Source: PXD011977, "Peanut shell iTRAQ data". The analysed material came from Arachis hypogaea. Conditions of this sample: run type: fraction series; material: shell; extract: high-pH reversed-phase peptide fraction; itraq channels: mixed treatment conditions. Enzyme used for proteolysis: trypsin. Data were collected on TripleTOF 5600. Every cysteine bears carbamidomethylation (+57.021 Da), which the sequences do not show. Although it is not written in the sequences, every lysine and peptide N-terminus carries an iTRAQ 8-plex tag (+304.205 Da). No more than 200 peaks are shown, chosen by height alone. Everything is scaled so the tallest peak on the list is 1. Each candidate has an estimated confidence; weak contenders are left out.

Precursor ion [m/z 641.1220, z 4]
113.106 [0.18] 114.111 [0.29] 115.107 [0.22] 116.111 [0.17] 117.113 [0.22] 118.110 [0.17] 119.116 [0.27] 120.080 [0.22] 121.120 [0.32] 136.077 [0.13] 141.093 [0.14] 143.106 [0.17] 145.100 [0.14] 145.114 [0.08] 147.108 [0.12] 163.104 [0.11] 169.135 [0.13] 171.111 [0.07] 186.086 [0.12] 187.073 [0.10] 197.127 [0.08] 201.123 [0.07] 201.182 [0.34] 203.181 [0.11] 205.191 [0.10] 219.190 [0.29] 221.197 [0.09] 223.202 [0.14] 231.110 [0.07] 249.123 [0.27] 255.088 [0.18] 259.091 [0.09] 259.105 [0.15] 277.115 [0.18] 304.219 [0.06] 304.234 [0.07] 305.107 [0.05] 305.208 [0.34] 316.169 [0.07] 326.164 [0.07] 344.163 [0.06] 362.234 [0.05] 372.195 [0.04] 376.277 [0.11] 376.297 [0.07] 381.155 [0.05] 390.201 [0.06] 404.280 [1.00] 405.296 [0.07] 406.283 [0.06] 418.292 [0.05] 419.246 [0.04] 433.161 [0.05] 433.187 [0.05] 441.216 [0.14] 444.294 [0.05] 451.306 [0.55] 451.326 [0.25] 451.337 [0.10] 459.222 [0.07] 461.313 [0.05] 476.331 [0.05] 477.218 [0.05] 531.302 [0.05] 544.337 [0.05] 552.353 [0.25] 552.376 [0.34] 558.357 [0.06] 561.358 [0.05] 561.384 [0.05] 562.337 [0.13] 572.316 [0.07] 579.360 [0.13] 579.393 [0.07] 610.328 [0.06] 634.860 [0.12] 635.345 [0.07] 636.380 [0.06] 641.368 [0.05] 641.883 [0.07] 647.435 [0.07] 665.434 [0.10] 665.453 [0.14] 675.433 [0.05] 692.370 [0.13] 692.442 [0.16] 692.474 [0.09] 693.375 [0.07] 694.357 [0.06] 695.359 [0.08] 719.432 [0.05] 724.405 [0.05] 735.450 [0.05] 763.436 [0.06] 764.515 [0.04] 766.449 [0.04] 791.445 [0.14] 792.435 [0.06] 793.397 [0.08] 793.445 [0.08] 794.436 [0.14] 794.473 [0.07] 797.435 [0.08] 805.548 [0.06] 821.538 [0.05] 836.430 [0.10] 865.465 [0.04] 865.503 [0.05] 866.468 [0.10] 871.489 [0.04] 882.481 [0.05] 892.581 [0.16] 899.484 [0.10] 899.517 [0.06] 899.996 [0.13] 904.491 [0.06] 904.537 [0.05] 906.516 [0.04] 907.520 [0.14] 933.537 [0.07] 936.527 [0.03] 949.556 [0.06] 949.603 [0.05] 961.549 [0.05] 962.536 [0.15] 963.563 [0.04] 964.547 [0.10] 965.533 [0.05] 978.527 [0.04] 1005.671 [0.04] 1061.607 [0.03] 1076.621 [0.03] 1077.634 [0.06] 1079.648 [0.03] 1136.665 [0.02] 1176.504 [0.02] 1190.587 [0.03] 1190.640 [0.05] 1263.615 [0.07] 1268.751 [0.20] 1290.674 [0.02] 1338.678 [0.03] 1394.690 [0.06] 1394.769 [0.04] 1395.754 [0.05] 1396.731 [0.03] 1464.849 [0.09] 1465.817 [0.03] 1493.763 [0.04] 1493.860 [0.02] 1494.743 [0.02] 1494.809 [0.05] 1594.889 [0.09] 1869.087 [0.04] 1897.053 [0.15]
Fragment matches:
| m/z | ion |
|---|---|
| 451.326 | y(1) |
| 552.376 | y(2) |
| 665.453 | y(3) |
| 764.515 | y(4) |
| 821.538 | y(5) |
| 404.280 | b(1) |
| 558.357 | b(3) |
| 836.430 | b(5) |
| 1268.751 | b(6) |
| 1464.849 | b(8) |
| 899.517 | b(11)²⁺ |
| 1897.053 | b(12) |
| 647.435 | y(3)-H2O |
| 1079.648 | y(7)-H2O |
| 1869.087 | a(12) |
| 136.077 | immonium Y |
| 113.106 | tag reporter |
| 114.111 | tag reporter |
| 115.107 | tag reporter |
| 116.111 | tag reporter |
| 117.113 | tag reporter |
| 118.110 | tag reporter |
| 119.116 | tag reporter |
| 121.120 | tag reporter |
Putative peptide: VPGYDKPVEFGVLTK, 99%
Modifications: only the fixed ones; Elemental formula: C99[13C]21H193N26[15N]3O31; Error: -17.3 ppm; Explained intensity: 29%; Precursor neutral mass: 2560.459 Da